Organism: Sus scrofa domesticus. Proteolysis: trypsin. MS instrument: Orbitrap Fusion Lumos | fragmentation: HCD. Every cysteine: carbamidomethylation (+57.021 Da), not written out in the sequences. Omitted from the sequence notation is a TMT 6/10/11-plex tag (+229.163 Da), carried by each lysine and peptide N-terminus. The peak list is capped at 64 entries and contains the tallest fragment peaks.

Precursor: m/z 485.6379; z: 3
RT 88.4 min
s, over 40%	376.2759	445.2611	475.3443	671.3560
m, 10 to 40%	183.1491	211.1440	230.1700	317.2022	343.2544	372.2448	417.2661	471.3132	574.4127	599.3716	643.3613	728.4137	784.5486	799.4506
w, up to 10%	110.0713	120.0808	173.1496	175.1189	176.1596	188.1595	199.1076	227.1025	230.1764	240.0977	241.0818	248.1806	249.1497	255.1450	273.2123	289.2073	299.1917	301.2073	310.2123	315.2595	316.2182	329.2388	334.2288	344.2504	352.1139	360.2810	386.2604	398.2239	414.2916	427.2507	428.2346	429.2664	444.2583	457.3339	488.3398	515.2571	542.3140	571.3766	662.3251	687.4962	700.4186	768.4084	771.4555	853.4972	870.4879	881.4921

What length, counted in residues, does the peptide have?
Peptide length = 9 residues.

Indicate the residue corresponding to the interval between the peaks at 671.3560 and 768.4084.
The gap comes to 97.0524. The residue that fits is proline (P), residue mass 97.0528.

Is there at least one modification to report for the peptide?
No modifications to list.

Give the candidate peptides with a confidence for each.
SQPEPLVVK
Confidence: confident, 99%
Close rivals: none

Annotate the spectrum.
{"y_1 +K": 376.2759, "y_2 +V": 475.3443, "y_3 +V": 574.4127, "y_4 +L": 687.4962, "y_4^2+": 344.2504, "y_5 +P": 784.5486, "b_1 +S": 317.2022, "b_2 +Q": 445.2611, "b_3 +P": 542.3140, "b_4 +E": 671.3560, "b_5 +P": 768.4084, "b_6 +L": 881.4921, "y_2-18": 457.3339, "b_2-18": 427.2507, "b_2-17": 428.2346, "a_1": 289.2073, "a_2": 417.2661, "a_4": 643.3613, "a_6": 853.4972, "int(PL-28)": 183.1491, "int(PE-28)": 199.1076, "int(PL)": 211.1440, "int(PE)": 227.1025, "int(PLV)": 310.2123, "cleaved tag": 230.1700}

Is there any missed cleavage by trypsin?
It has none.

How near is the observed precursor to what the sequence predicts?
Expected m/z 485.6376; deviation +0.6 ppm.